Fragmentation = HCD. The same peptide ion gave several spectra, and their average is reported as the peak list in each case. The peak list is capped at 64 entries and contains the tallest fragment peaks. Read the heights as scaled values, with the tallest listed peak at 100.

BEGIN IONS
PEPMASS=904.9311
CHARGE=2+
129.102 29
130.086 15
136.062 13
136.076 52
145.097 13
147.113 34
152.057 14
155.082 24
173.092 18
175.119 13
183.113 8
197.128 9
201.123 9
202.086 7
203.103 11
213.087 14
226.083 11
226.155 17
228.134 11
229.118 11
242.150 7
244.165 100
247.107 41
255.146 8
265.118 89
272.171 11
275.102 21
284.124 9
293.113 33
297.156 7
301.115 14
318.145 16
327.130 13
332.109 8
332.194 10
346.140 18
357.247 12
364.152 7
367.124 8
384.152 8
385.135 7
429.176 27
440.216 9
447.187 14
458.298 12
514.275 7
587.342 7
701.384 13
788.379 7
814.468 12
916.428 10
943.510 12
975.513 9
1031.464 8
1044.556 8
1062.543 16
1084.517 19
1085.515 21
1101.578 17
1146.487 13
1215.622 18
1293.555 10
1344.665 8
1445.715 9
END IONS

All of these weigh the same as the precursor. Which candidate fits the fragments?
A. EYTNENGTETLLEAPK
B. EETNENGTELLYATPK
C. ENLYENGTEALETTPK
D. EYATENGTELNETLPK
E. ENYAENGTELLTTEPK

D fits best. Count the b and y ions that match: 3 for A, 2 for B, 2 for C, 15 for D and 2 for E.

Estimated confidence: 99%
Explained peaks:
147.113  y1
244.165  y2
357.247  y3
458.298  y4
587.342  y5
701.384  y6
814.468  y7
943.510  y8
1044.556  y9
1101.578  y10
1215.622  y11
1344.665  y12
1445.715  y13
293.113  b2
364.152  b3
129.102  y1-18
130.086  y1-17
226.155  y2-18
275.102  b2-18
346.140  b3-18
447.187  b4-18
265.118  a2
145.097  AT-28 internal
155.082  AT-18 internal
173.092  AT internal
228.134  LN internal
301.115  ENG internal
136.076  Y immonium